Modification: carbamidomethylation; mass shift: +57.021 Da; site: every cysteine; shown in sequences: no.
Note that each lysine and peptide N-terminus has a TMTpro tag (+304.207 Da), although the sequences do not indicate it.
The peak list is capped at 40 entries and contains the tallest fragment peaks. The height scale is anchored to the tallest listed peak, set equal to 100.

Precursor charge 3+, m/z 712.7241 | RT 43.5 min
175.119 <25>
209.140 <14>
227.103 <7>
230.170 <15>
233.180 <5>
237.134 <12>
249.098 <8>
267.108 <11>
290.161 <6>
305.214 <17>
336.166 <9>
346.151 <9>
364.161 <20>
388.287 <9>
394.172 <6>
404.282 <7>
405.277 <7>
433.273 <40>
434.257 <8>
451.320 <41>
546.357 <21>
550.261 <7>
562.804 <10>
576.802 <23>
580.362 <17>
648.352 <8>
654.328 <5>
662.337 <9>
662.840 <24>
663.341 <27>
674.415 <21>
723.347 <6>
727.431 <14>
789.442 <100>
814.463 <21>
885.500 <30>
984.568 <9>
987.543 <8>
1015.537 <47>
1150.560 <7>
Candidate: QLQDPEHVASFEK
Reliability: confident, 99%
Could also be: none
Molecular formula: C83[13C]14H152N20[15N]4O29 | Theoretical neutral mass: 2135.1508 Da | Matched intensity: 72% | Backbone bonds with an ion: 11 of 12 | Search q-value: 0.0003 | Order taken from the database: P5-E6
Ion assignments:
209.140: int(HV-CO)
227.103: int(PE)
237.134: int(HV)
249.098: int(EH-H2O)
267.108: int(EH)
305.214: tag ion
346.151: int(PEH-H2O)
364.161: int(PEH)
405.277: a1
433.273: b1
451.320: y1
546.357: b2
576.802: b7++
580.362: y2
674.415: b3
727.431: y3
789.442: b4
814.463: y4
885.500: y5
984.568: y6
987.543: a6
1015.537: b6

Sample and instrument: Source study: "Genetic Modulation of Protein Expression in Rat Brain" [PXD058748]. Source organism: Rattus norvegicus. Sample conditions: material: whole brain. The peptides come from proteins digested with trypsin. Acquisition: HCD on Orbitrap Fusion.